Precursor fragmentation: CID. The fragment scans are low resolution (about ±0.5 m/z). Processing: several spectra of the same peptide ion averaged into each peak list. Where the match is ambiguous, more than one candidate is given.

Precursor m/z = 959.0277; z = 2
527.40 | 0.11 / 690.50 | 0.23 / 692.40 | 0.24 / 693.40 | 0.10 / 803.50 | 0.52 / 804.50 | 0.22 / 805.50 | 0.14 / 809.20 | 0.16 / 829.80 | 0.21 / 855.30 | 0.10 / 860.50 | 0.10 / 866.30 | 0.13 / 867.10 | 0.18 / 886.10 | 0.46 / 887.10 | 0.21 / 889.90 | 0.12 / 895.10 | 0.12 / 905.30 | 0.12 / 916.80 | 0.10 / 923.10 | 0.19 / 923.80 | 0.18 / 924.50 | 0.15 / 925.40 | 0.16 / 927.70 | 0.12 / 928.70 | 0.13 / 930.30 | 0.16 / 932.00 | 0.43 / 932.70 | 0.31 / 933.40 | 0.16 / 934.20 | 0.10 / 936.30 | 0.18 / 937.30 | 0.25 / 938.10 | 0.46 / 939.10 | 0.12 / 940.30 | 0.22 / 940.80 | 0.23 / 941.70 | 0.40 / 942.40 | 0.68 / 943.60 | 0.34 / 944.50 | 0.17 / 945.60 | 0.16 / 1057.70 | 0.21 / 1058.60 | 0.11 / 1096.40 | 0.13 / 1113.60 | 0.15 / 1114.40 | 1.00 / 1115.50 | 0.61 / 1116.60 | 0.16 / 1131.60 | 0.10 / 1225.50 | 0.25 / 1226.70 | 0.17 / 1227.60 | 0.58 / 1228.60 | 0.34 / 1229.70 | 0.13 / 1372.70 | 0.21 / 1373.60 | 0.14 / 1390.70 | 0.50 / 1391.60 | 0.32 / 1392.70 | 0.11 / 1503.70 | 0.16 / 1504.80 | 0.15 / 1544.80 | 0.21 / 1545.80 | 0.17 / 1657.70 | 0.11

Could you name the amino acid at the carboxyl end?
K = lysine.

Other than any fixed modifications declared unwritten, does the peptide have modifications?
No modifications to list.

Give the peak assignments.
* 692.40 = y6+
* 942.40 = y8+
* 1057.70 = y9+
* 1114.40 = y10+
* 1227.60 = y11+
* 1390.70 = y12+
* 1503.70 = y13+
* 809.20 = y14++
* 527.40 = b5+
* 690.50 = b6+
* 803.50 = b7+
* 860.50 = b8+
* 1225.50 = b11+
* 1372.70 = b12+
* 1544.80 = b14+
* 1657.70 = b15+
* 886.10 = b16++
* 924.50 = y8-H2O+
* 925.40 = y8-NH3+
* 693.40 = y6+ isotope
* 804.50 = b7+ isotope
* 943.60 = y8+ isotope
* 1058.60 = y9+ isotope
* 1115.50 = y10+ isotope
* 1226.70 = b11+ isotope
* 1228.60 = y11+ isotope
* 1373.60 = b12+ isotope
* 1391.60 = y12+ isotope
* 1504.80 = y13+ isotope
* 1545.80 = b14+ isotope

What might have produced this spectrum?
GKDILYIGDHIFGDILK
Assignment confidence: confident
Not ruled out: none in contention

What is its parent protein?
Cytosolic purine 5'-nucleotidase (Nt5c2, D3ZMY7), residues 343 to 359.

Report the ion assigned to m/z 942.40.
m/z 942.40 is assigned as y8+, that is, the last 8 residues (HIFGDILK), charge 1+.

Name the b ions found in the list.
b5, b6, b7, b8, b11, b12, b14, b15 and b16.